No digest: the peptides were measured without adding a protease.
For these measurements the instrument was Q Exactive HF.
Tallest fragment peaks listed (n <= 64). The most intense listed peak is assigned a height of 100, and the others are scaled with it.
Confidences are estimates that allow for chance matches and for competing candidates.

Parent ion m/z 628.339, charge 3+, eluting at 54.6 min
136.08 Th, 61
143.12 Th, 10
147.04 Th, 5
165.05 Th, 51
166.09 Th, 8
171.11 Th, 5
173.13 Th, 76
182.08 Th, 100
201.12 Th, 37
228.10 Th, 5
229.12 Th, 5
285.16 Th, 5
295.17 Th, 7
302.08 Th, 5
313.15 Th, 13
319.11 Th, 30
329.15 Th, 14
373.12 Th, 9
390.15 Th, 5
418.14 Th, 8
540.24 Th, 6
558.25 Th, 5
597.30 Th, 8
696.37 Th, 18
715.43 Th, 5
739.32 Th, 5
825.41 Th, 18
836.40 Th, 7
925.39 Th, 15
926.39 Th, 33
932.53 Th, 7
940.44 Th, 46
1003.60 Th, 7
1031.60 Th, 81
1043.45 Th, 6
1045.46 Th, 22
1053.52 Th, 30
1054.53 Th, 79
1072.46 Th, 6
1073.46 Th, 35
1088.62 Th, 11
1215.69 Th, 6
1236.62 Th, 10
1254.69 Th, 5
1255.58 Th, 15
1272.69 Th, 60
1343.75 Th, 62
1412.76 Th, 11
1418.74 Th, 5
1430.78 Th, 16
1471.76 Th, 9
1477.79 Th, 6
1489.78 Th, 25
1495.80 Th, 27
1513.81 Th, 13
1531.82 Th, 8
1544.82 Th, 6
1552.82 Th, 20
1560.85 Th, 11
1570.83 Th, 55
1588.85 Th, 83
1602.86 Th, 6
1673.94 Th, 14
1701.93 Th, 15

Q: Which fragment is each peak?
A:
- 182.08: y1 +Y
- 295.17: y2 +I
- 932.53: b9
- 1031.60: b10 +V
- 1215.69: b12 +PS
- 1343.75: b14 +GA
- 1430.78: b15 +S
- 1531.82: b16 +T
- 1588.85: b17 +G
- 1701.93: b18 +I
- 1254.69: b13-H2O
- 1412.76: b15-H2O
- 1513.81: b16-H2O
- 1570.83: b17-H2O
- 1003.60: a10
- 1560.85: a17
- 1673.94: a18
- 143.12: internal GL-CO
- 171.11: internal GL
- 313.15: internal PSGA
- 136.08: imm Y

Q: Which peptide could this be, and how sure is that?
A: TSKGLFRAAVPSGASTGIY (prob. 0.99)